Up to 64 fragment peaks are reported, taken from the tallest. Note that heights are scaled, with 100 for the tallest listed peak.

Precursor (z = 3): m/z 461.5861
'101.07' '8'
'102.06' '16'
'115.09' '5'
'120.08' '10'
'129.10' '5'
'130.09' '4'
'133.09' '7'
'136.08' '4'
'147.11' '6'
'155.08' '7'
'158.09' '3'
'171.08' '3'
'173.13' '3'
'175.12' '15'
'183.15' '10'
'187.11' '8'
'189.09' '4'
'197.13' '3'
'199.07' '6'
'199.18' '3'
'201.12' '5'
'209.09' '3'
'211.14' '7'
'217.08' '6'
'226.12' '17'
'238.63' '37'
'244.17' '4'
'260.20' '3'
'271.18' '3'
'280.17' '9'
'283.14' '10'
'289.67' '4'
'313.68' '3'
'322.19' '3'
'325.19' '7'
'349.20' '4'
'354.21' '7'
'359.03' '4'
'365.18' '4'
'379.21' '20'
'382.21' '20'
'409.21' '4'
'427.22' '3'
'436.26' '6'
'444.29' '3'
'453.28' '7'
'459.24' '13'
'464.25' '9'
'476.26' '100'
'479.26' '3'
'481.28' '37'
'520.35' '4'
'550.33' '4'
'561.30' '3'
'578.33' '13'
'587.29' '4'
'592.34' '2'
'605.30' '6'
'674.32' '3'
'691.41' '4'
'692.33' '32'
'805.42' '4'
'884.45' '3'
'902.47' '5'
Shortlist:
1) VGPQVPLSEPGFR	0.99
Monoisotopic mass: 1381.7354 Da
Error: +0.8 ppm
Backbone bonds with an ion: 9 of 12
From protein: Epidermal growth factor receptor kinase substrate 8-like protein 2 (EPS8L2, Q9H6S3)
Position in protein: 224-236
Order not shown by the fragments: V1-Q4
Identified fragments: 101.07 -> imm Q, 102.06 -> imm E, 120.08 -> imm F, 129.10 -> a2, 155.08 -> int. GP, 158.09 -> y1-NH3, 173.13 -> int. LS-CO, 175.12 -> y1, 183.15 -> int. PL-CO, 189.09 -> int. SE-CO, 197.13 -> int. VP, 199.07 -> int. SE-H2O, 201.12 -> int. LS, 211.14 -> int. PL, 217.08 -> int. SE, 226.12 -> int. PQ, 238.63 -> y4(2+), 283.14 -> int. GPQ, 322.19 -> y2, 325.19 -> int. PQV, 354.21 -> a4, 365.18 -> b4-NH3, 379.21 -> y3, 382.21 -> b4, 427.22 -> int. PLSE, 453.28 -> a5, 459.24 -> y4-NH3, 464.25 -> b5-NH3, 476.26 -> y4, 481.28 -> b5, 550.33 -> a6, 561.30 -> b6-NH3, 578.33 -> b6, 587.29 -> y5-H2O, 605.30 -> y5, 674.32 -> y6-H2O, 691.41 -> b7, 692.33 -> y6, 805.42 -> y7, 902.47 -> y8

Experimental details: Taxonomy: Homo sapiens. Sample details: material: colorectal tissue, microdissected cells (FFPE); clinical group: adenoma. Enzymatic digestion was performed using trypsin. Which fragmentation method? HCD.